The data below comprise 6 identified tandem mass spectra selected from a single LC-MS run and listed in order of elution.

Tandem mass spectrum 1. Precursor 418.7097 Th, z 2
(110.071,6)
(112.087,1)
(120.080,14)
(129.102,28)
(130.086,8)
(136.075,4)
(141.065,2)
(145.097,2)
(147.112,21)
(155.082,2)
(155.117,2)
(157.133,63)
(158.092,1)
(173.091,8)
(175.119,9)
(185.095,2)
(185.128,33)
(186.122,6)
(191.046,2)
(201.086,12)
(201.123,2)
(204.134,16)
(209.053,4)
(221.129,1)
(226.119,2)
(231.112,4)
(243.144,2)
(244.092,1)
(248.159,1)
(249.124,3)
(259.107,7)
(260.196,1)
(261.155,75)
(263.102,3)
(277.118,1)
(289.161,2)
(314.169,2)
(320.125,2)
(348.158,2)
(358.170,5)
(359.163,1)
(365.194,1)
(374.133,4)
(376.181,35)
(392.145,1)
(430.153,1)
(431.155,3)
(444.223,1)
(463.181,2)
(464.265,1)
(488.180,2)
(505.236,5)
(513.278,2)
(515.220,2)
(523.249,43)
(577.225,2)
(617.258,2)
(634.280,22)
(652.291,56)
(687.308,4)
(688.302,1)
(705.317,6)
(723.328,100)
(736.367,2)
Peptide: IAEFDGGK
Probability correct: 99%
Stretches of unproven order: none
Labelled peaks:
* 147.112 = y1
* 204.134 = y2
* 261.155 = y3
* 376.181 = y4
* 523.249 = y5
* 652.291 = y6
* 723.328 = y7
* 185.128 = b2
* 314.169 = b3
* 129.102 = y1-H2O
* 130.086 = y1-NH3
* 186.122 = y2-H2O
* 243.144 = y3-H2O
* 358.170 = y4-H2O
* 505.236 = y5-H2O
* 634.280 = y6-H2O
* 705.317 = y7-H2O
* 157.133 = a2
* 173.091 = int. AE-CO
* 201.086 = int. AE
* 249.124 = int. EF-CO
* 259.107 = int. EF-H2O
* 263.102 = int. FD
* 277.118 = int. EF
* 320.125 = int. FDG
* 374.133 = int. EFD-H2O
* 392.145 = int. EFD
* 463.181 = int. AEFD
* 120.080 = immonium F

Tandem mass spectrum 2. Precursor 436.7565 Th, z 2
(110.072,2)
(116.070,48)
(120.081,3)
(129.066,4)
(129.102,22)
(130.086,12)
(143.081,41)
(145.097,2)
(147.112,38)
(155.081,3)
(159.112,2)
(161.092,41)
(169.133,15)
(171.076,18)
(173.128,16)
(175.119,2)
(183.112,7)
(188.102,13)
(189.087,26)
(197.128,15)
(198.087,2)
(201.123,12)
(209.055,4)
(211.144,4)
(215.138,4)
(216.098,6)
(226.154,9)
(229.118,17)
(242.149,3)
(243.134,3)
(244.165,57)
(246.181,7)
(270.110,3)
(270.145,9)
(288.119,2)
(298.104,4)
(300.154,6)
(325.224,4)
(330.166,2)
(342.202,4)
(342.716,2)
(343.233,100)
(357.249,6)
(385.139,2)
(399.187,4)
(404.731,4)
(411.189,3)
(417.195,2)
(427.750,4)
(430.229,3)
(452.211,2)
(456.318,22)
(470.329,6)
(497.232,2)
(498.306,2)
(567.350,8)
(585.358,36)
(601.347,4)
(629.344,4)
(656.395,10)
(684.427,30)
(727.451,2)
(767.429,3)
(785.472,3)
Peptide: STVEIPVK
Probability correct: 99%
Stretches of unproven order: none
Labelled peaks:
* 147.112 = y1
* 246.181 = y2
* 343.233 = y3
* 456.318 = y4
* 585.358 = y5
* 684.427 = y6
* 342.716 = y6 2+
* 785.472 = y7
* 189.087 = b2
* 417.195 = b4
* 129.102 = y1-H2O
* 130.086 = y1-NH3
* 325.224 = y3-H2O
* 567.350 = y5-H2O
* 171.076 = b2-H2O
* 270.145 = b3-H2O
* 399.187 = b4-H2O
* 161.092 = a2
* 427.750 = precursor-H2O 2+
* 169.133 = int. PV-CO
* 173.128 = int. TV-CO
* 183.112 = int. TV-H2O
* 197.128 = int. PV
* 201.123 = int. TV
* 211.144 = int. IP
* 215.138 = int. EI-CO
* 229.118 = int. VE
* 243.134 = int. EI
* 330.166 = int. TVE
* 342.202 = int. VEI

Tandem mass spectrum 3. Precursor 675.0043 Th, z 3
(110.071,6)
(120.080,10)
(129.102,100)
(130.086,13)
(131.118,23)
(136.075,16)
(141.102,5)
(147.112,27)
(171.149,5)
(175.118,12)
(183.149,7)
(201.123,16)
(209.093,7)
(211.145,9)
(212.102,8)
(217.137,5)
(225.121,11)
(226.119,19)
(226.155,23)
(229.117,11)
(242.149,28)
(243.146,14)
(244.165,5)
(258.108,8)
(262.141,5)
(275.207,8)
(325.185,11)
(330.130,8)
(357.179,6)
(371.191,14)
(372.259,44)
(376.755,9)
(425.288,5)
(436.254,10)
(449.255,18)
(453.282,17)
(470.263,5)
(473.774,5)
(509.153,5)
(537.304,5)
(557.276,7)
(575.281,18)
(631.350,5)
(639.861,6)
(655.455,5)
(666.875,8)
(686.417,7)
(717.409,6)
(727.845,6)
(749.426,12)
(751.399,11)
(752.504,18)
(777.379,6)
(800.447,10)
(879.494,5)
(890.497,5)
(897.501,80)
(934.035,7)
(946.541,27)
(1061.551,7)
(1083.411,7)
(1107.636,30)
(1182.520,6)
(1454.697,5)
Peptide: IQEVVDDYDPYAKDPKK
Probability correct: 99%
Stretches of unproven order: I1-Q2, D6-Y8, P10-Y11, A12-D14
Labelled peaks:
* 147.112 = y1
* 275.207 = y2
* 372.259 = y3
* 686.417 = y6
* 946.541 = y8
* 473.774 = y8 2+
* 1061.551 = y9
* 1454.697 = y12
* 727.845 = y12 2+
* 777.379 = y13 2+
* 242.149 = b2
* 371.191 = b3
* 470.263 = b4
* 129.102 = y1-H2O
* 130.086 = y1-NH3
* 225.121 = b2-NH3
* 330.130 = int. VDD
* 509.153 = int. DDYD
* 575.281 = int. PYAKD
* 136.075 = immonium Y

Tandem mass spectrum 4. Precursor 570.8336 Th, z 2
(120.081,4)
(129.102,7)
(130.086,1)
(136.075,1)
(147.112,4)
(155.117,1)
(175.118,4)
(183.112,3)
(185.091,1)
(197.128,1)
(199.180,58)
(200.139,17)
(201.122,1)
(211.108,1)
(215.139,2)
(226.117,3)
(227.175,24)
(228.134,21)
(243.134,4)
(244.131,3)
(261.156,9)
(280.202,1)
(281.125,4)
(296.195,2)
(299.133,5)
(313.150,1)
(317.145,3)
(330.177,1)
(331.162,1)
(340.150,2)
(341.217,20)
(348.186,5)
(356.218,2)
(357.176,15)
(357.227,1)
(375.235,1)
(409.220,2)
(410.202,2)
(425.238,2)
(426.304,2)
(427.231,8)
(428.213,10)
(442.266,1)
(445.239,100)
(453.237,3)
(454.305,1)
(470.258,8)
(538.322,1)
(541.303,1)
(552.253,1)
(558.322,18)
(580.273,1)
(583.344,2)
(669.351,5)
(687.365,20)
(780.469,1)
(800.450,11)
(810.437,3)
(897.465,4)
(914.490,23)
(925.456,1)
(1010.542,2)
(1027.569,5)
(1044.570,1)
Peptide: ILNIEIPSNK
Probability correct: 99%
Stretches of unproven order: none
Labelled peaks:
* 147.112 = y1
* 261.156 = y2
* 348.186 = y3
* 445.239 = y4
* 558.322 = y5
* 687.365 = y6
* 800.450 = y7
* 914.490 = y8
* 1027.569 = y9
* 227.175 = b2
* 341.217 = b3
* 454.305 = b4
* 583.344 = b5
* 129.102 = y1-H2O
* 130.086 = y1-NH3
* 244.131 = y2-NH3
* 330.177 = y3-H2O
* 331.162 = y3-NH3
* 427.231 = y4-H2O
* 428.213 = y4-NH3
* 669.351 = y6-H2O
* 897.465 = y8-NH3
* 1010.542 = y9-NH3
* 199.180 = a2
* 426.304 = a4
* 185.091 = int. PS
* 200.139 = int. LN-CO
* 215.139 = int. IE-CO
* 228.134 = int. LN
* 243.134 = int. IE
* 281.125 = int. PSN-H2O
* 299.133 = int. PSN
* 356.218 = int. IEI
* 357.176 = int. NIE
* 470.258 = int. LNIE

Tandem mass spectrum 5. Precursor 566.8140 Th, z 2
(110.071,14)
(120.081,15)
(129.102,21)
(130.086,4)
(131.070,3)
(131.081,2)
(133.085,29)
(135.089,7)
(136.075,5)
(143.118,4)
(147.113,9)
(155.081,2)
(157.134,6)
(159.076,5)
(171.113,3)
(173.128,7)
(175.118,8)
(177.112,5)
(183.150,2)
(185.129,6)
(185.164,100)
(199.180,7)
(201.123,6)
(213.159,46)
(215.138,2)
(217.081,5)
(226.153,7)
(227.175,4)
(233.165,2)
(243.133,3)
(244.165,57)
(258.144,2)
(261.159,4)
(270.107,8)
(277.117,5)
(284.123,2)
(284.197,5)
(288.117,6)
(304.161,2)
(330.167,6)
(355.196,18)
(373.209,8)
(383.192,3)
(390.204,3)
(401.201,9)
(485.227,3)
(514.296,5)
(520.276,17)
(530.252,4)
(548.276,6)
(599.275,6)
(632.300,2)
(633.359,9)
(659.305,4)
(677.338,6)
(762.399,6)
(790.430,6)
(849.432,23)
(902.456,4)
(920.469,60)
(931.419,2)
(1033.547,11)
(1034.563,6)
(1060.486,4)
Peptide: VLASELFEPK
Probability correct: 99%
Stretches of unproven order: none
Labelled peaks:
* 147.113 = y1
* 244.165 = y2
* 373.209 = y3
* 520.276 = y4
* 633.359 = y5
* 762.399 = y6
* 849.432 = y7
* 920.469 = y8
* 1033.547 = y9
* 213.159 = b2
* 284.197 = b3
* 129.102 = y1-H2O
* 130.086 = y1-NH3
* 226.153 = y2-H2O
* 355.196 = y3-H2O
* 902.456 = y8-H2O
* 185.164 = a2
* 131.081 = int. AS-CO
* 157.134 = int. LA-CO
* 159.076 = int. AS
* 185.129 = int. LA
* 215.138 = int. EL-CO
* 217.081 = int. SE
* 233.165 = int. LF-CO
* 243.133 = int. EL
* 261.159 = int. LF
* 270.107 = int. ASE-H2O
* 277.117 = int. FE
* 288.117 = int. ASE
* 330.167 = int. SEL
* 390.204 = int. ELF
* 401.201 = int. LASE
* 120.081 = immonium F

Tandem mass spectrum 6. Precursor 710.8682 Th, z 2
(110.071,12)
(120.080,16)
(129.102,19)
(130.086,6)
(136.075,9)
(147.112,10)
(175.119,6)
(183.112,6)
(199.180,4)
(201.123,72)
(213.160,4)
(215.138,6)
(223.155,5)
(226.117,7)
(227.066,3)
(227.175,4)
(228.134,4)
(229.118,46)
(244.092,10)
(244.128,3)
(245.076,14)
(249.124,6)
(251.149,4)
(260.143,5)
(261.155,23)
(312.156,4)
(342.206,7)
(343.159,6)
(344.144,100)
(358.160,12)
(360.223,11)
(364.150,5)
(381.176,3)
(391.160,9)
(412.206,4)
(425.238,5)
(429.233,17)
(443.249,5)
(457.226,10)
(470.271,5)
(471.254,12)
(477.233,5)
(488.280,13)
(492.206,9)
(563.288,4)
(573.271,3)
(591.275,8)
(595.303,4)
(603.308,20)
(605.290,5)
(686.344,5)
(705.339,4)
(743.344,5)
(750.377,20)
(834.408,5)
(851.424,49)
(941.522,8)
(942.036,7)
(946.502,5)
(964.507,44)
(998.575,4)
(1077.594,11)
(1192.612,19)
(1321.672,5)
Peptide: VEDILTFDQVNK
Probability correct: 99%
Stretches of unproven order: V1-E2
Labelled peaks:
* 147.112 = y1
* 261.155 = y2
* 360.223 = y3
* 488.280 = y4
* 603.308 = y5
* 750.377 = y6
* 851.424 = y7
* 964.507 = y8
* 1077.594 = y9
* 1192.612 = y10
* 229.118 = b2
* 344.144 = b3
* 457.226 = b4
* 129.102 = y1-H2O
* 130.086 = y1-NH3
* 244.128 = y2-NH3
* 470.271 = y4-H2O
* 471.254 = y4-NH3
* 946.502 = y8-H2O
* 201.123 = a2
* 429.233 = a4
* 199.180 = int. IL-CO
* 215.138 = int. LT
* 227.066 = int. ED-H2O
* 227.175 = int. IL
* 228.134 = int. QV
* 244.092 = int. DQ
* 245.076 = int. ED
* 249.124 = int. TF
* 343.159 = int. DQV
* 358.160 = int. EDI
* 364.150 = int. TFD
* 391.160 = int. FDQ
* 443.249 = int. DILT
* 477.233 = int. LTFD
* 492.206 = int. TFDQ
* 120.080 = immonium F

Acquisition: Protease used: trypsin. Acquisition: HCD on Orbitrap Exploris 480.